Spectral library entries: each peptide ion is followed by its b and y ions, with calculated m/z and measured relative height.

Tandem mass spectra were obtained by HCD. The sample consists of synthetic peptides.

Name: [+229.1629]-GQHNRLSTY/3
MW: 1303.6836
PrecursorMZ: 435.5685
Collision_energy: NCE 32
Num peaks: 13
182.08 100 y(1)
276.66 7 b(3)(2+)
283.13 7 y(2)
287.19 13 b(1)
333.68 7 b(4)(2+)
411.73 38 b(5)(2+)
415.25 45 b(2)
468.27 13 b(6)(2+)
511.79 45 b(7)(2+)
552.31 10 b(3)
562.31 26 b(8)(2+)
639.35 9 y(5)
753.39 33 y(6)

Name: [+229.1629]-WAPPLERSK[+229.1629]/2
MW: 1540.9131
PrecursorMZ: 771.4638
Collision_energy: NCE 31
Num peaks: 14
376.28 41 y(1)
416.25 47 b(1)
463.31 12 y(2)
487.29 75 b(2)
528.32 21 y(7)(2+)
563.84 7 y(8)(2+)
619.41 14 y(3)
748.45 6 y(4)
923.52 11 b(6)
958.59 10 y(6)
1055.64 100 y(7)
1079.62 5 b(7)
1126.68 35 y(8)
1166.65 11 b(8)

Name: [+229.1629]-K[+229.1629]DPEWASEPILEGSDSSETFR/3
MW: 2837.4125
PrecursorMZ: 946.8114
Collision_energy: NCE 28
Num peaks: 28
175.12 4 y(1)
322.19 2 y(2)
351.73 83 b(2)(2+)
423.24 4 y(3)
464.78 12 b(4)(2+)
557.82 12 b(5)(2+)
593.34 19 b(6)(2+)
614.28 2 y(11)(2+)
636.85 17 b(7)(2+)
701.37 100 b(8)(2+)
719.35 20 y(13)(2+)
726.34 13 y(6)
749.90 11 b(9)(2+)
806.44 25 b(10)(2+)
841.37 4 y(7)
862.98 19 b(11)(2+)
927.51 16 b(12)(2+)
928.55 13 b(4)
956.02 3 b(13)(2+)
985.42 26 y(9)
1057.05 5 b(15)(2+)
1114.46 19 y(10)
1185.67 3 b(6)
1227.55 16 y(11)
1340.63 3 y(12)
1401.74 11 b(8)
1437.69 20 y(13)
1653.76 3 y(15)

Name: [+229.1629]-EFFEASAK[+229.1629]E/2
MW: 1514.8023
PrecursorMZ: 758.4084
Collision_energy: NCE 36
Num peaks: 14
359.21 100 b(1)
505.32 34 y(2)
506.28 55 b(2)
576.36 25 y(3)
653.35 31 b(3)
663.39 37 y(4)
684.88 25 b(8)(2+)
734.42 51 y(5)
782.39 50 b(4)
853.43 26 b(5)
863.47 27 y(6)
940.46 21 b(6)
1010.54 23 y(7)
1157.60 21 y(8)

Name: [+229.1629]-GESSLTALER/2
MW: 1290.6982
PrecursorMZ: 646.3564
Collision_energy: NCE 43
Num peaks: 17
175.12 100 y(1)
287.19 12 b(1)
304.16 8 y(2)
416.23 17 b(2)
417.25 7 y(3)
488.28 6 y(4)
503.27 10 b(3)
589.33 5 y(5)
590.30 33 b(4)
702.41 3 y(6)
703.38 22 b(5)
789.45 3 y(7)
804.43 21 b(6)
875.47 15 b(7)
876.48 14 y(8)
988.55 4 b(8)
1005.52 1 y(9)

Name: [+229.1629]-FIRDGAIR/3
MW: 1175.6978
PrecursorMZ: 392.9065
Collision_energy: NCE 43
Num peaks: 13
175.12 100 y(1)
288.20 14 y(2)
323.72 5 b(3)(2+)
344.20 2 y(6)(2+)
359.24 7 y(3)
377.24 74 b(1)
381.23 22 b(4)(2+)
400.74 5 y(7)(2+)
409.74 15 b(5)(2+)
416.26 54 y(4)
490.32 16 b(2)
531.29 21 y(5)
818.47 4 b(5)

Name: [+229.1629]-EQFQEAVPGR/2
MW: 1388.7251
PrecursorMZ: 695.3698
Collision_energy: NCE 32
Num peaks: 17
175.12 42 y(1)
232.14 4 y(2)
329.19 96 y(3)
359.21 50 b(1)
428.26 15 y(4)
487.27 35 b(2)
499.30 62 y(5)
628.34 12 y(6)
634.34 23 b(3)
756.40 15 y(7)
762.40 27 b(4)
891.44 62 b(5)
903.47 27 y(8)
962.48 92 b(6)
1031.53 35 y(9)
1061.55 100 b(7)
1215.62 12 b(9)

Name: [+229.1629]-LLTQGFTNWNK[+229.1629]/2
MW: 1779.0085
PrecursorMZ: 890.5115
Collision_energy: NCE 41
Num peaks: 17
343.25 100 b(1)
376.28 36 y(1)
456.34 50 b(2)
490.32 28 y(2)
557.39 27 b(3)
676.40 16 y(3)
685.44 19 b(4)
742.47 22 b(5)
790.44 11 y(4)
889.53 10 b(6)
891.49 7 y(5)
990.58 5 b(7)
1038.56 3 y(6)
1095.58 7 y(7)
1104.63 8 b(8)
1223.64 1 y(8)
1437.77 2 y(10)

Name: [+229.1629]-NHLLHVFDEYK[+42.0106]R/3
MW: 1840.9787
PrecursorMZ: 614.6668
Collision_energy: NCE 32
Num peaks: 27
175.12 12 y(1)
241.14 9 b(2)(2+)
297.68 25 b(3)(2+)
344.21 8 b(1)
345.22 3 y(2)
354.22 11 b(4)(2+)
422.75 99 b(5)(2+)
472.29 24 b(6)(2+)
481.27 52 b(2)
508.29 12 y(3)
545.82 3 b(7)(2+)
568.28 33 y(8)(2+)
594.36 57 b(3)
603.34 10 b(8)(2+)
624.82 4 y(9)(2+)
637.33 30 y(4)
667.86 7 b(9)(2+)
707.44 95 b(4)
749.39 2 b(10)(2+)
749.89 3 y(11)(2+)
752.36 28 y(5)
834.44 2 b(11)(2+)
844.50 5 b(5)
899.43 100 y(6)
998.49 54 y(7)
1135.55 16 y(8)
1248.64 4 y(9)